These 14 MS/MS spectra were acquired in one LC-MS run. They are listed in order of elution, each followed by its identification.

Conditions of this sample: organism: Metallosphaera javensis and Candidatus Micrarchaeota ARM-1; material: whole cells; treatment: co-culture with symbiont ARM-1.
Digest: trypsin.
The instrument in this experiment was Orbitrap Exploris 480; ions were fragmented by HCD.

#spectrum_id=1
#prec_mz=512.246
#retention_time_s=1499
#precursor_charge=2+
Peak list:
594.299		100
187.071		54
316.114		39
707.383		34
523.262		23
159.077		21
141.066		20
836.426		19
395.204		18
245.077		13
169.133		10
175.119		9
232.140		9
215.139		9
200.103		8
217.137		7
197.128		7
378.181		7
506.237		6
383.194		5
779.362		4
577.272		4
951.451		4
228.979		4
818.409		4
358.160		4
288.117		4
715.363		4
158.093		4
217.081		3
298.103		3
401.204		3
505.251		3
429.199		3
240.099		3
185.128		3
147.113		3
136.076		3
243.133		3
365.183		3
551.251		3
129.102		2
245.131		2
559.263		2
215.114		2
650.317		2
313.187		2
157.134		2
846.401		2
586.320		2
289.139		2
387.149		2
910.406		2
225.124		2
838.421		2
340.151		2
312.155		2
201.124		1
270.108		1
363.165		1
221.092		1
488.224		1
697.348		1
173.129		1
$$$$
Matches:
  LMEVGM[Oxidation]EAK, 90%
Fragment assignments: y1 147.11, y5 551.25, y6 650.32, y7 779.36, y8 910.41, b2 245.13, y1-H2O 129.10, y2-NH3 201.12, y6-CH4SO 586.32, y7-CH4SO 715.36, y8-CH4SO 846.40, a2 217.14

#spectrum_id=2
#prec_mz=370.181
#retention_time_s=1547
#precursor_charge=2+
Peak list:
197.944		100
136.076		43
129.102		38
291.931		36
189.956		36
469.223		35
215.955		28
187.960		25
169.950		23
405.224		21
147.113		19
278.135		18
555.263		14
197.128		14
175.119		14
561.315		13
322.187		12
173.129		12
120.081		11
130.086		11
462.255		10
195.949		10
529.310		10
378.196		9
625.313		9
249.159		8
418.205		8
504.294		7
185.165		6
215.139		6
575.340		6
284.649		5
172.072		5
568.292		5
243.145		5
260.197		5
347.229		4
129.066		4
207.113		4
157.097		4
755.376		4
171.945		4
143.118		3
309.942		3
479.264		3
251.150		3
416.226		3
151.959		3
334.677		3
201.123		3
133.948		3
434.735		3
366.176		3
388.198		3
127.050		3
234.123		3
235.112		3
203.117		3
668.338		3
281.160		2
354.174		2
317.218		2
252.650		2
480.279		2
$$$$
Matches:
  GGGVM[Oxidation]FR, 90%
Fragment assignments: y1 175.12, y2 322.19, y3 469.22, y4 568.29, y4++ 284.65, y5 625.31, b3 172.07, y3-CH4SO 405.22, y4-CH4SO 504.29, y4-CH4SO++ 252.65, y5-CH4SO 561.32, immonium F 120.08

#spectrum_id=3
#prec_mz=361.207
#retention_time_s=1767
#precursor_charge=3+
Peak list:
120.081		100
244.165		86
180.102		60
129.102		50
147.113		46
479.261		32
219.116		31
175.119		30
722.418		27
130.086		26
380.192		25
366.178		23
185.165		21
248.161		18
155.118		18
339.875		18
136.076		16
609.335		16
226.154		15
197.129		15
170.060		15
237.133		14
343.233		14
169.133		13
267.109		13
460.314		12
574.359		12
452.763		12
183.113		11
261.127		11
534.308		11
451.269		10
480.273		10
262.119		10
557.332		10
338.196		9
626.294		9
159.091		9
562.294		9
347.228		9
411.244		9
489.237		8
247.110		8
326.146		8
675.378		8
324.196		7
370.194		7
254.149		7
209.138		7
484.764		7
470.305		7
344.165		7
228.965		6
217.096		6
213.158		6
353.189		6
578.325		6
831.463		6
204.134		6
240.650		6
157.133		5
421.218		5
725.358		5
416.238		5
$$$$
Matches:
  LM[Oxidation]VLEHVPK, 99%
Fragment assignments: y1 147.11, y2 244.17, y3 343.23, y4++ 240.65, y5 609.34, y6 722.42, y7++ 411.24, y8++ 484.76, b2 261.13, b6++ 370.19, y1-H2O 129.10, y1-NH3 130.09, y2-H2O 226.15, y8-CH4SO++ 452.76, b2-CH4SO 197.13, b6-CH4SO 675.38, precursor-CH4SO+++ 339.88, int(EHV) 366.18, int(LEH) 380.19, int(VLEH) 479.26, int(M[Oxidation]VLE) 489.24

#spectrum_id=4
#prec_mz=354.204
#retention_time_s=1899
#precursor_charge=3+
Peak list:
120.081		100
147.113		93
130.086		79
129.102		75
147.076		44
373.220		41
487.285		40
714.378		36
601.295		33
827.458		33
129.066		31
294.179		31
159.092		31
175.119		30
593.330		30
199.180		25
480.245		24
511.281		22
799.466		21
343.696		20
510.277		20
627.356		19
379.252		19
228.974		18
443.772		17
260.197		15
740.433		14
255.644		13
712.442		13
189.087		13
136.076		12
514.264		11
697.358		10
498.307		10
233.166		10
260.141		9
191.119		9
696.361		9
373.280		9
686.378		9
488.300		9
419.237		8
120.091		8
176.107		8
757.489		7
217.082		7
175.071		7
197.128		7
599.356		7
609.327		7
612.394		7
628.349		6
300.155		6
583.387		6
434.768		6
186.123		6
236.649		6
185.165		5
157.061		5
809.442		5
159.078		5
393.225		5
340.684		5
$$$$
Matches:
  SSEIRDLLK, 99%
Fragment assignments: y1 147.11, y2 260.20, y3 373.28, y4 488.30, y6 757.49, y6++ 379.25, y7++ 443.77, y8++ 487.29, b2 175.07, y1-H2O 129.10, y1-NH3 130.09, y7-H2O++ 434.77, b2-H2O 157.06, a2 147.08, int(IRDL) 498.31, int(EIRD) 514.26

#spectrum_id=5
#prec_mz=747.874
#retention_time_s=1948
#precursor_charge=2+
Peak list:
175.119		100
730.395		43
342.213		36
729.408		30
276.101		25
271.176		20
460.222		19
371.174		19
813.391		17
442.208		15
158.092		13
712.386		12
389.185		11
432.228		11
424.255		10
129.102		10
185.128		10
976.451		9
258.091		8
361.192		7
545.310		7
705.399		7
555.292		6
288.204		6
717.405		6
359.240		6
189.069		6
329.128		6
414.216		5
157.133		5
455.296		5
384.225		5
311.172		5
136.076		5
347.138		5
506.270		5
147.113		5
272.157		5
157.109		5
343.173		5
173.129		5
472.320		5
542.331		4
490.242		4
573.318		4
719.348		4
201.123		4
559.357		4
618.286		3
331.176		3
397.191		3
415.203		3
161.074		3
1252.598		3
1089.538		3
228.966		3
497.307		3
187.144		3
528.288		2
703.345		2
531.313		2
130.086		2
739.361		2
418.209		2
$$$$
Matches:
  KNYIYPPEPSMR, 99%
Fragment assignments: y1 175.12, y4 490.24, y7 813.39, y8 976.45, y9 1089.54, y10 1252.60, y1-H2O 157.11, y1-NH3 158.09, y10-NH3++ 618.29, b3-NH3 389.19, precursor-NH3++ 739.36, immonium Y 136.08

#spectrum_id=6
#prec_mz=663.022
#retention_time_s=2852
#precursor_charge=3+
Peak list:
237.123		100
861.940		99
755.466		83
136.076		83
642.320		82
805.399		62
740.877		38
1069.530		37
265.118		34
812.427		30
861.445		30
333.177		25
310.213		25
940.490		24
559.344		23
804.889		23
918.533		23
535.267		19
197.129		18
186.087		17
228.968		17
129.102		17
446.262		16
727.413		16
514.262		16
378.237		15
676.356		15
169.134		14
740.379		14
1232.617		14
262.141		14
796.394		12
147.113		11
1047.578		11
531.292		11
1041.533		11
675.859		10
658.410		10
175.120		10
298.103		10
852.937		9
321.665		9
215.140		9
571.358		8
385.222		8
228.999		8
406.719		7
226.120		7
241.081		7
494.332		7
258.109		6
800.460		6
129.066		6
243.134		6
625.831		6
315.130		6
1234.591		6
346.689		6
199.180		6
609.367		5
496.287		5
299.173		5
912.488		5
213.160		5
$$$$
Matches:
  RVEEQLGQEYPILIGDK, 99%
Fragment assignments: y1 147.11, y2 262.14, y6 658.41, y7 755.47, y7++ 378.24, y8 918.53, y9 1047.58, b3 385.22, b4 514.26, b5 642.32, b5++ 321.67, b7 812.43, b7++ 406.72, b8 940.49, b9 1069.53, b9++ 535.27, y1-H2O 129.10, a8 912.49, a9 1041.53, int(QLG) 299.17, int(GQE) 315.13, int(PILIG) 494.33, immonium Y 136.08

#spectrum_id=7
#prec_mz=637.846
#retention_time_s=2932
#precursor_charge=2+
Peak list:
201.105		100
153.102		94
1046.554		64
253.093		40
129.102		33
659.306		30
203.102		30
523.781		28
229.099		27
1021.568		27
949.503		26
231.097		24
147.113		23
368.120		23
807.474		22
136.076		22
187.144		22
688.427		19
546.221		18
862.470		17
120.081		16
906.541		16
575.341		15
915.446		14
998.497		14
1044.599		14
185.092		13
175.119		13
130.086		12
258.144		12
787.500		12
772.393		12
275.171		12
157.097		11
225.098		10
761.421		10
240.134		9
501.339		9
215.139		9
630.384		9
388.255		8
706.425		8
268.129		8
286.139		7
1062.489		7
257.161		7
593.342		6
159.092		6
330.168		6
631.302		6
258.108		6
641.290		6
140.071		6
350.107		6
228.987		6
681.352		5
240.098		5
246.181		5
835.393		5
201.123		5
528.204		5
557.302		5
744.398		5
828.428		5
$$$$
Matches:
  TEEQVISEIVK, 90%
Fragment assignments: y1 147.11, y2 246.18, y5 575.34, y6 688.43, y7 787.50, y9 1044.60, b2 231.10, y1-H2O 129.10, y1-NH3 130.09, a2 203.10

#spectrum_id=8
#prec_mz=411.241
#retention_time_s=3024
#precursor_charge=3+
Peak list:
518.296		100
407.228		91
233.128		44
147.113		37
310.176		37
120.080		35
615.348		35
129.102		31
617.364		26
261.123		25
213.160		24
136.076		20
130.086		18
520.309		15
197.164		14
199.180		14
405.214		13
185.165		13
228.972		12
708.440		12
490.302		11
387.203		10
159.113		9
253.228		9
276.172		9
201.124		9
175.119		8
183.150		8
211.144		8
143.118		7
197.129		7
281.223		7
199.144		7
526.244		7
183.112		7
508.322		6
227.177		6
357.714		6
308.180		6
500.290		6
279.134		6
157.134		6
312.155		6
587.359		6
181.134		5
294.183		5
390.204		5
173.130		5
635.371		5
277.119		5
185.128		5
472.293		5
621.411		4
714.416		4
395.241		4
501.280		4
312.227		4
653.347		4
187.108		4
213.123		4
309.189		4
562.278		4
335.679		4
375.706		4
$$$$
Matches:
  KFELPPLPYK, 99%
Fragment assignments: y1 147.11, y2 310.18, y3 407.23, y4 520.31, y5 617.36, y5++ 309.19, y6 714.42, y6++ 357.71, b2 276.17, b3 405.21, b4 518.30, b5 615.35, b5++ 308.18, y1-H2O 129.10, y1-NH3 130.09, y3-NH3 390.20, b3-H2O 387.20, b4-H2O 500.29, b4-NH3 501.28, a4 490.30, a5 587.36, int(LP-CO) 183.15, int(LP) 211.14, int(PY-CO) 233.13, int(PY) 261.12, int(FE) 277.12, immonium F 120.08, immonium Y 136.08

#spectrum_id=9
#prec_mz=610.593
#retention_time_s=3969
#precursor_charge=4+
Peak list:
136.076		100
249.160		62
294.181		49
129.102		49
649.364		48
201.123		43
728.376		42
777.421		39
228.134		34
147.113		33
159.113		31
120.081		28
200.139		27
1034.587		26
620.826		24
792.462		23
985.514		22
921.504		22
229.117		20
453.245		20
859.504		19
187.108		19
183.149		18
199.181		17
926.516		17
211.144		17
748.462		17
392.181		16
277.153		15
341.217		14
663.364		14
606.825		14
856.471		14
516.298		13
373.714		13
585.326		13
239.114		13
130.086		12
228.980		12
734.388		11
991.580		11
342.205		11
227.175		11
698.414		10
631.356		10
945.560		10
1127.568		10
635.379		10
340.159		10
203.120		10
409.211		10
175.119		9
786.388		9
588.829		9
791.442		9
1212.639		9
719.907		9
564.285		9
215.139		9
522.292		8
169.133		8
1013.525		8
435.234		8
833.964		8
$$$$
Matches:
  THTLPVPLLNILNGGLHAGNM[Oxidation]LK, 99%
Fragment assignments: y1 147.11, y7 786.39, y10 1013.53, y11 1127.57, y11++ 564.29, y12++ 620.83, y14++ 734.39, b2 239.11, b3 340.16, b4 453.25, b6 649.36, b7++ 373.71, b8 859.50, y1-H2O 129.10, y1-NH3 130.09, y12-CH4SO++ 588.83, b4-H2O 435.23, b6-H2O 631.36, int(GGL) 228.13, int(PVP) 294.18, int(LLN) 341.22

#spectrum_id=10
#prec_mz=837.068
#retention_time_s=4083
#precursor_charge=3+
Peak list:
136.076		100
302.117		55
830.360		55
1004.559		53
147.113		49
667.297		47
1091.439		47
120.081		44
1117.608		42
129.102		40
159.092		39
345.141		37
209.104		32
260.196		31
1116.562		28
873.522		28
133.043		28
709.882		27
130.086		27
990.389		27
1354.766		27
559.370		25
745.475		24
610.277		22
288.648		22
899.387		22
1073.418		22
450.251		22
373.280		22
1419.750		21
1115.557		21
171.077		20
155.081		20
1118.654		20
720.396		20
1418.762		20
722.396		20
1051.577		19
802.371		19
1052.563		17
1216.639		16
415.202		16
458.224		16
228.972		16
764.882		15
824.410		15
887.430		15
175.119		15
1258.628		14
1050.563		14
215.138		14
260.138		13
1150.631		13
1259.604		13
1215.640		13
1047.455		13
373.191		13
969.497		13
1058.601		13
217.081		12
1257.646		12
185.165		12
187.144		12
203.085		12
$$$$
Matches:
  HALQC[Carbamidomethyl]GYC[Carbamidomethyl]TPGM[Oxidation]IMQSVWLLK, 98%
Fragment assignments: y1 147.11, y2 260.20, y3 373.28, y3++ 187.14, y7 873.52, y8 1004.56, y12 1418.76, y12++ 709.88, b2 209.10, b4 450.25, b5 610.28, b6 667.30, b7 830.36, b8 990.39, b9 1091.44, y1-H2O 129.10, y1-NH3 130.09, b9-H2O 1073.42, a7 802.37, int(PG) 155.08, int(PGM[Oxidation]) 302.12, int(IMQ) 373.19, int(PGM[Oxidation]I) 415.20, immonium C(cam) 133.04, immonium Y 136.08, immonium W 159.09

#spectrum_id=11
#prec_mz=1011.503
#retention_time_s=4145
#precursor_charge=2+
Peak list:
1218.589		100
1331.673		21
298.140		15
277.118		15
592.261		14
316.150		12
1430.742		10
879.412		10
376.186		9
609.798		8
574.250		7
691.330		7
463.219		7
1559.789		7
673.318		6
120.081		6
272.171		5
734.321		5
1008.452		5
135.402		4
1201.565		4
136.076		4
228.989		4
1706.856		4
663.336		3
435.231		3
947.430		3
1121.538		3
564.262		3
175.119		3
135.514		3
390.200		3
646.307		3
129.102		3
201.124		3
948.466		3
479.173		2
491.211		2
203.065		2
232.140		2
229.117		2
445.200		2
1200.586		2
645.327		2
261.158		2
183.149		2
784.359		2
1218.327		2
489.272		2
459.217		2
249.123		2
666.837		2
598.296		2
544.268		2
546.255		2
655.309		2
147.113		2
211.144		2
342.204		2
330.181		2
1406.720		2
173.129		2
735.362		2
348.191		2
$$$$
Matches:
  DSIFEVIPLEGSHYYPR, 99%
Fragment assignments: y1 175.12, y2 272.17, y3 435.23, y4 598.30, y5 735.36, y7 879.41, y8 1008.45, y9 1121.54, y10 1218.59, y10++ 609.80, y11 1331.67, y12 1430.74, y13 1559.79, y14 1706.86, b2 203.07, b3 316.15, b4 463.22, b5 592.26, b6 691.33, y10-H2O 1200.59, y10-NH3 1201.57, b3-H2O 298.14, b5-H2O 574.25, b6-H2O 673.32, a5 564.26, a6 663.34, int(SI-CO) 173.13, int(IP-CO) 183.15, int(SI) 201.12, int(IP) 211.14, int(EV) 229.12, int(FE-CO) 249.12, int(IF) 261.16, int(FE) 277.12, int(SIF-H2O) 330.18, int(EVI) 342.20, int(SIF) 348.19, int(FEV) 376.19, int(IFE) 390.20, int(IFEV) 489.27, immonium F 120.08, immonium Y 136.08

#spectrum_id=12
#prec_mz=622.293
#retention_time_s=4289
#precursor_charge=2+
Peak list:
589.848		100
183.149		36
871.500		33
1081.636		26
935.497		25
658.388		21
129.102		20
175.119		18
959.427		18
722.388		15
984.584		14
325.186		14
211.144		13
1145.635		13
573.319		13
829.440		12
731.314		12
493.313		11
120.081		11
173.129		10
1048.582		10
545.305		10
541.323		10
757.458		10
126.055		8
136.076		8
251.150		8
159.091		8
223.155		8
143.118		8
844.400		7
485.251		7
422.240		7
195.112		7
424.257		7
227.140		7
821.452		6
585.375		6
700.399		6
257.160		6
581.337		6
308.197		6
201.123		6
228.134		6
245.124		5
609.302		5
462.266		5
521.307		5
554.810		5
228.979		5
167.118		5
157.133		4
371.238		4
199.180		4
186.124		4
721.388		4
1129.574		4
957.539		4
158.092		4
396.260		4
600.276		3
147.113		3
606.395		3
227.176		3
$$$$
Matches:
  GGGIDIMDYFR, 90%
Fragment assignments: y1 175.12, y3 485.25, y4 600.28, y5 731.31, y6 844.40, y7 959.43, y1-NH3 158.09, immonium F 120.08, immonium Y 136.08

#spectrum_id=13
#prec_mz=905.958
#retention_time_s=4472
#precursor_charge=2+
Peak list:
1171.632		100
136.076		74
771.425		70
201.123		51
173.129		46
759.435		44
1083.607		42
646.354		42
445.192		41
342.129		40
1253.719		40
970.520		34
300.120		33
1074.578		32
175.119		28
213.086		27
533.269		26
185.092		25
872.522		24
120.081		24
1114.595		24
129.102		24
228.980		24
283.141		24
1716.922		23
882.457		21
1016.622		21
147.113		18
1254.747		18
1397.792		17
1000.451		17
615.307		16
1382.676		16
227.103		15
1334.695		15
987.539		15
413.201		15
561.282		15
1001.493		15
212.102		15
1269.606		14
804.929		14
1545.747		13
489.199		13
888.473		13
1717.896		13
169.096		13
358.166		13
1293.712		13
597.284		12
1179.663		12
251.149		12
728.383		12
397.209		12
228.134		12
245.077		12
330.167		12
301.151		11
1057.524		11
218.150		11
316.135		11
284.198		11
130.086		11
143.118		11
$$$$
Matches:
  SDPAM[Oxidation]NYGMLTAVLLAK, 90%
Fragment assignments: y1 147.11, y2 218.15, y10 1016.62, y15++ 804.93, b3 300.12, y1-H2O 129.10, y1-NH3 130.09, y2-NH3 201.12, immonium Y 136.08

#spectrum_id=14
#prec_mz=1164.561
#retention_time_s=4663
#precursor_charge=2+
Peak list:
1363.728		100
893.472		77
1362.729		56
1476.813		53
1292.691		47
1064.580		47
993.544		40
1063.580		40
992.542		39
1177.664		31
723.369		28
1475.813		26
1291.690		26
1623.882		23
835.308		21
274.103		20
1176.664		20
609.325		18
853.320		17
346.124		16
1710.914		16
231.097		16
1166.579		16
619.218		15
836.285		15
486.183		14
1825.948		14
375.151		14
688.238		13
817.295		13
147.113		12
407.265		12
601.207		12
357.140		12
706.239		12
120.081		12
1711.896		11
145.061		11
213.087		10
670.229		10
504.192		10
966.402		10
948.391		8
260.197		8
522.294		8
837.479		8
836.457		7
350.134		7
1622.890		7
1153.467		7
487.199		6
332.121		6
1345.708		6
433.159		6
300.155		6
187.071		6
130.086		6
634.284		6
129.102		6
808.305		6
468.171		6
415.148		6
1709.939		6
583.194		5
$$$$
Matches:
  SGETEDSFIADLAVGLNSDFIK, 99%
Fragment assignments: y1 147.11, y2 260.20, y3 407.27, y4 522.29, y5 609.33, y6 723.37, y7 836.46, y8 893.47, y9 992.54, y10 1063.58, y11 1176.66, y12 1291.69, y13 1362.73, y14 1475.81, y15 1622.89, b2 145.06, b3 274.10, b4 375.15, b5 504.19, b6 619.22, b8 853.32, b9 966.40, y1-H2O 129.10, y1-NH3 130.09, y13-NH3 1345.71, b4-H2O 357.14, b5-H2O 486.18, b6-H2O 601.21, b7-H2O 688.24, b8-H2O 835.31, b9-H2O 948.39, int(GE) 187.07, int(ET-H2O) 213.09, int(ET) 231.10, int(IAD) 300.16, int(TED) 346.12, int(DSF) 350.13, int(TEDS) 433.16, immonium F 120.08, y9 iso1 993.54, y10 iso1 1064.58